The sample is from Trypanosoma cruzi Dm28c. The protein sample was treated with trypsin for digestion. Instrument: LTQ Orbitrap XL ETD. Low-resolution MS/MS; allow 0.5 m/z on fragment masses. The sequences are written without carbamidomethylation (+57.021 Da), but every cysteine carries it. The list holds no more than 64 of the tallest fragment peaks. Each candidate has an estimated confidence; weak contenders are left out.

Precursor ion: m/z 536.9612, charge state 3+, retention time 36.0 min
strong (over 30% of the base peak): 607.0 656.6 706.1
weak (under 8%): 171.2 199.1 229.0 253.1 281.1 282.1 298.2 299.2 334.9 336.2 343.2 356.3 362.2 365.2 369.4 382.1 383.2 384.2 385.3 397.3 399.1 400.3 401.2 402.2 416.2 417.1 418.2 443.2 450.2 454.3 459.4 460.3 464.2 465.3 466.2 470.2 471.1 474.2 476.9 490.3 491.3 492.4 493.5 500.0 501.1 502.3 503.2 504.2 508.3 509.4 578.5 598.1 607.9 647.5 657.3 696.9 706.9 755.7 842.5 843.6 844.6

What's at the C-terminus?
R, that is, arginine.

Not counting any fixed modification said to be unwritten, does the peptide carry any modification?
None to report.

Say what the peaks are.
171.2: a2; 199.1: b2; 298.2: b3; 397.3: b4; 417.1: y3; 578.5: y11^2+; 607.0: y12^2+; 656.6: y13^2+; 706.1: y14^2+

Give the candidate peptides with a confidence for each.
VVVVGSGAVDHTALER (confident, 99%)

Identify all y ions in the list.
y3, y11, y12, y13 and y14.

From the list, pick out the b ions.
b2, b3 and b4.

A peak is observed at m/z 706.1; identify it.
Peak at m/z 706.1, assigned y14^2+: the last 14 residues (VVGSGAVDHTALER), charge 2+.